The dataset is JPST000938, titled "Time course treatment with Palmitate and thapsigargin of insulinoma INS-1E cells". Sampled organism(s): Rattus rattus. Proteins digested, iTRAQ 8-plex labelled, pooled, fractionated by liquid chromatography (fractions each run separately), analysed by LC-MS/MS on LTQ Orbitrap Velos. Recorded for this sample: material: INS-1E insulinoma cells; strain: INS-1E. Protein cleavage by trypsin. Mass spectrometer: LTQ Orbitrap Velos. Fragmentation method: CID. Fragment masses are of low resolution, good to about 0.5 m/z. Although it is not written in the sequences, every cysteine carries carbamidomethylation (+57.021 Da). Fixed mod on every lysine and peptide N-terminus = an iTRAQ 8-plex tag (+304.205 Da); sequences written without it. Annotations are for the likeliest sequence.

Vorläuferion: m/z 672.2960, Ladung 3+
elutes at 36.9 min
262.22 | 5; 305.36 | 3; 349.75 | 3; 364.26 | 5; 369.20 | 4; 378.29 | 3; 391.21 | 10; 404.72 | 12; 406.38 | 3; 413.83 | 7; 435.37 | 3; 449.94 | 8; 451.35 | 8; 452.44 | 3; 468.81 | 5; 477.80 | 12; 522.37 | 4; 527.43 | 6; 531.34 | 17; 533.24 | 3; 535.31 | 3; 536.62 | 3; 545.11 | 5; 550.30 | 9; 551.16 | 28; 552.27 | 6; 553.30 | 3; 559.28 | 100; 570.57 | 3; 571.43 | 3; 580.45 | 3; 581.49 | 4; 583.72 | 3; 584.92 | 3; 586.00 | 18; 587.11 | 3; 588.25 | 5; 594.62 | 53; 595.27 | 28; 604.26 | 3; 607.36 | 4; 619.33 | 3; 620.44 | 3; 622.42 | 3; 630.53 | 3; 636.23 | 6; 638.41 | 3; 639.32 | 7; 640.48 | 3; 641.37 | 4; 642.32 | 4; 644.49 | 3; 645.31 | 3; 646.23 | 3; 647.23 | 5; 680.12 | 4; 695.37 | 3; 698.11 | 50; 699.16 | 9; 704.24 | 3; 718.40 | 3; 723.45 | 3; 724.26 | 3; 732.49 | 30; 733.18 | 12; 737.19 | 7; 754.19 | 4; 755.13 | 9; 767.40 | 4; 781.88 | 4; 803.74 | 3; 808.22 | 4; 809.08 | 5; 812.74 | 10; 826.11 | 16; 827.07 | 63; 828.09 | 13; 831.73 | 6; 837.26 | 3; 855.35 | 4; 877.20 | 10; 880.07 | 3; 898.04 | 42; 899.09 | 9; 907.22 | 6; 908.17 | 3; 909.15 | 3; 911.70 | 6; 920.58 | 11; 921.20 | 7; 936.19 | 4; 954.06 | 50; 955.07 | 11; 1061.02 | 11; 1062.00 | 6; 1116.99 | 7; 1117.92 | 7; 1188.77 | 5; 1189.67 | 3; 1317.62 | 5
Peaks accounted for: 551.16 [y4], 698.11 [y5 +F], 827.07 [y6 +E], 898.04 [y7 +A], 449.94 [y7^2], 1061.02 [y8 +Y], 531.34 [y8^2], 595.27 [y9^2 +Q], 630.53 [y10^2 +A], 755.13 [b4], 826.11 [b5 +A], 954.06 [b6 +Q], 559.28 [b7^2 +Y], 594.62 [b8^2 +A], 732.49 [b10^2 +EF], 812.74 [b11^2 +C], 877.20 [b12^2 +E], 920.58 [b13^2 +S], 936.19 [b6-18], 550.30 [b7-18^2], 552.27 [y4 iso1], 699.16 [y5 iso1], 828.09 [y6 iso1], 899.09 [y7 iso1], 955.07 [b6 iso1], 1062.00 [y8 iso1]
Shortlist:
* TM[Oxidation]DSAQYAEFCESR [near certain]
Mods: oxidation on M2 | Elemental formula: C76[13C]7H127N22[15N]O31S2 | Explained intensity: 64% | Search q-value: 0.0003 | Measured neutral mass: 2013.866 Da | Order not fixed by the main ion series: T1-S4